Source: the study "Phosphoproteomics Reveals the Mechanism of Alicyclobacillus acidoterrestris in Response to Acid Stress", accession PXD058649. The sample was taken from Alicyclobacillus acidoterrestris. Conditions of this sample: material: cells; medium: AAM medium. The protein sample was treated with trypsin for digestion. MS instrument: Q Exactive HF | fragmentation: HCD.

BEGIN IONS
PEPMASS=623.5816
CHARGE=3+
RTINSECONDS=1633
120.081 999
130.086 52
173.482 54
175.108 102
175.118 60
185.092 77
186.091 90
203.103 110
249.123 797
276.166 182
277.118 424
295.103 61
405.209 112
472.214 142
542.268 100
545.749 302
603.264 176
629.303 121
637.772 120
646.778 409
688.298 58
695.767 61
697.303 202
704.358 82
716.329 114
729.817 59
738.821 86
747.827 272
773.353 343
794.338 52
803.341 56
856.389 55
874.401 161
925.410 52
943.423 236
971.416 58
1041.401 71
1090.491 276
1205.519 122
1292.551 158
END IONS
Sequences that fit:
  FETTSDFS(+79.97)TGSSHETR (90%)
  FETTSDFST(+79.97)GSSHETR (10%)
Localization is not certain.
Molecular formula: C74H110N21O34P
Cleavages seen: 11 of 15
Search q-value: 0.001
Protein match: Kynurenine formamidase (K1I37_19470, T0BS67)
Protein positions: 29-44
Species: Alicyclobacillus acidoterrestris
Observed mass: 1867.723 Da
Residues whose order the peaks leave open: F1-E2, S5-F7
Peak annotations (top candidate): 120.081: imm(F) | 175.108: internal-TT-CO | 175.118: y1 | 185.092: internal-TT-H2O | 203.103: internal-TT | 249.123: a2 | 276.166: y2 | 277.118: b2 | 405.209: y3 | 472.214: y9-H3PO4 2+ | 542.268: y4 | 545.749: y10-H3PO4 2+ | 603.264: y11-H3PO4 2+ | 629.303: y5 | 646.778: y12-H3PO4 2+ | 695.767: y12 2+ | 697.303: y13-H3PO4 2+ | 716.329: y6 | 747.827: y14-H3PO4 2+ | 773.353: y7 | 856.389: y8-H2O | 874.401: y8 | 943.423: y9-H3PO4 | 1041.401: y9 | 1090.491: y10-H3PO4 | 1205.519: y11-H3PO4 | 1292.551: y12-H3PO4